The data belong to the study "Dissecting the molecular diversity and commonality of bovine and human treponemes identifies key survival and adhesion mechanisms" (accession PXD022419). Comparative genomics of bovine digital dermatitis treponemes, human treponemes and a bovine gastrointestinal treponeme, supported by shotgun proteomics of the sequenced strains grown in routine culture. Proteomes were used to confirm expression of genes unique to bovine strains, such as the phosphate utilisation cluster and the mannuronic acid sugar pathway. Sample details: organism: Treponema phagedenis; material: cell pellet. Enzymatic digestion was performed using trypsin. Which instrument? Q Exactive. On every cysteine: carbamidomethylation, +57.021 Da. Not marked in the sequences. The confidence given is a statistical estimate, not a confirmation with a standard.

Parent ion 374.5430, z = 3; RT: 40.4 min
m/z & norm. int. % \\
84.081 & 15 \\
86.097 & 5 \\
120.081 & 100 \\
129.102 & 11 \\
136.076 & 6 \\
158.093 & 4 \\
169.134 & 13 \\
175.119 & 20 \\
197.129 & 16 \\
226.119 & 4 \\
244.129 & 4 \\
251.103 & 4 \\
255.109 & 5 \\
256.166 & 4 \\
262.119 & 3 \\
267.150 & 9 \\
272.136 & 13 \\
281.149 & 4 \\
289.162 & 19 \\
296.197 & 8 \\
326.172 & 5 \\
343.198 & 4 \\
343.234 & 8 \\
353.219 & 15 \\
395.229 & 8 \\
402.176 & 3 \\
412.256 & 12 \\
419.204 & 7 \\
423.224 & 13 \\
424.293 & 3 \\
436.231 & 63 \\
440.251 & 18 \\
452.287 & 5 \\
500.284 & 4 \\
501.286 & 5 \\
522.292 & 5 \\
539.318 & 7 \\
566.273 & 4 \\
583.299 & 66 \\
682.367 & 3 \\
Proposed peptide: DKPVVFFNR - 98%
Precursor mass error: +3.8 ppm
Intensity explained: 80%
Bonds covered: 6 of 8
Residues whose order the peaks leave open: D1-K2, P3-V4
Marked peaks: 175.119 is y1; 289.162 is y2; 436.231 is y3; 583.299 is y4; 682.367 is y5; 244.129 is b2; 440.251 is b4; 539.318 is b5; 158.093 is y1-NH3; 272.136 is y2-NH3; 419.204 is y3-NH3; 566.273 is y4-NH3; 226.119 is b2-H2O; 423.224 is b4-NH3; 522.292 is b5-NH3; 412.256 is a4; 169.134 is int PV-CO; 197.129 is int PV; 262.119 is int FN; 296.197 is int PVV; 424.293 is int KPVV; 84.081 is immonium K-NH3; 120.081 is immonium F